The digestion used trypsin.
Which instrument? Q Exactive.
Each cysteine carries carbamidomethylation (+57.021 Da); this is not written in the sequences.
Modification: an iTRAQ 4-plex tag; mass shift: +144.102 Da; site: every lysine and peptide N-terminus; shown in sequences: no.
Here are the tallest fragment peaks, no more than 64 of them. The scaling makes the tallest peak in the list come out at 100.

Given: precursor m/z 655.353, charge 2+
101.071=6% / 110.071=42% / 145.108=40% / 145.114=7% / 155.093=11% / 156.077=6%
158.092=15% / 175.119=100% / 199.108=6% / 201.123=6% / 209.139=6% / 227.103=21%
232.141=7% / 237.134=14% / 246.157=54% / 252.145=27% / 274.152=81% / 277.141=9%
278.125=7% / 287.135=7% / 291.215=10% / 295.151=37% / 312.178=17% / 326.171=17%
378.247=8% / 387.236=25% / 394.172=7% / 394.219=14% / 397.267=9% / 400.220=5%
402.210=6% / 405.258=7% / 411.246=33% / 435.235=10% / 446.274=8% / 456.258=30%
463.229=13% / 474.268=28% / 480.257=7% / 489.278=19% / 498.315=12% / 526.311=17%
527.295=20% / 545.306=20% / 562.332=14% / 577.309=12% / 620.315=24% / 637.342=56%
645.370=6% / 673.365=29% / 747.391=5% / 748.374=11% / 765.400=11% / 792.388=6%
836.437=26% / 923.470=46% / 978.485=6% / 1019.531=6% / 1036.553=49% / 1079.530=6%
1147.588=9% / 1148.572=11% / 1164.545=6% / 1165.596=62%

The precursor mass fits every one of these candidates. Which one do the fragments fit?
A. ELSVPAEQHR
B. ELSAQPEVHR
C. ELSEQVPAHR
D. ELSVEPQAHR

B - ELSAQPEVHR. Count of matched b and y ions: 8 for A, 13 for B, 8 for C and 8 for D.

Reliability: very high
Annotation: y1 = 175.12; y2 = 312.18; y3 = 411.25; y5 = 637.34; y6 = 765.40; y7 = 836.44; y8 = 923.47; y9 = 1036.55; b1 = 274.15; b2 = 387.24; b3 = 474.27; b4 = 545.31; b5 = 673.37; y1-NH3 = 158.09; y2-NH3 = 295.15; y3-NH3 = 394.22; y5-NH3 = 620.32; y6-H2O = 747.39; y6-NH3 = 748.37; y9-NH3 = 1019.53; b3-H2O = 456.26; b4-H2O = 527.30; a1 = 246.16; a3 = 446.27; a5 = 645.37; internal PE-CO = 199.11; internal LS = 201.12; internal VH-CO = 209.14; internal PE = 227.10; internal VH = 237.13; internal SAQ = 287.14; internal PEV = 326.17; internal LSAQ = 400.22; internal PEVH = 463.23; imm. Q = 101.07; imm. H = 110.07; whole tag = 145.11